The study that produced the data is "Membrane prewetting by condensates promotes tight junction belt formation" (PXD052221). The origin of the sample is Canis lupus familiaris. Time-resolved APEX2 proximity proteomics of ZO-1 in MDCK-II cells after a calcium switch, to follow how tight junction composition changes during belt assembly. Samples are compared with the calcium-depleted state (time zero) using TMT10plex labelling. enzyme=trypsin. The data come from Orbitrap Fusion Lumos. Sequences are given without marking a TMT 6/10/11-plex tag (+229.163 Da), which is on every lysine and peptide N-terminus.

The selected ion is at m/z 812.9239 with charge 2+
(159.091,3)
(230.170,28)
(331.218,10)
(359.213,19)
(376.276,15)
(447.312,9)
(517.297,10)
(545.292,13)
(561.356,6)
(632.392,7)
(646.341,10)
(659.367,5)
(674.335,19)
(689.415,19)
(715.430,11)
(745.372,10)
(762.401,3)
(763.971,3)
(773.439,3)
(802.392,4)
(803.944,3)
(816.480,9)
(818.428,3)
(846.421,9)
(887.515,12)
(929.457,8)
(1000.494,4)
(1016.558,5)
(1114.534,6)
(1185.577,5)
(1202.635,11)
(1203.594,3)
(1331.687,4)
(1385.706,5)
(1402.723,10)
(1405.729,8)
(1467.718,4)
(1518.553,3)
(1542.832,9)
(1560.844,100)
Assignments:
376.28,y1 +K
447.31,y2 +A
561.36,y3 +N
632.39,y4 +A
359.21,b1 +E
545.29,b2 +W
674.34,b3 +E
745.37,b4 +A
846.42,b5 +T
715.43,y5-CH4SO
762.40,y5-NH3
816.48,y6-CH4SO
887.52,y7-CH4SO
1016.56,y8-CH4SO
1202.64,y9-CH4SO
929.46,b6-CH4SO
1000.49,b7-CH4SO
1114.53,b8-CH4SO
1185.58,b9-CH4SO
331.22,a1
517.30,a2
646.34,a3
818.43,a5
159.09,immonium W
230.17,whole tag
Call: EWEATM[Oxidation]ANAK
Confidence: 0.99
Matched intensity: 58%
Bond coverage: 9 of 9
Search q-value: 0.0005
Protein match: LIM domain 7 (LMO7, A0A8C0QLF0)
Residues: 1209-1218
Stretches of unproven order: none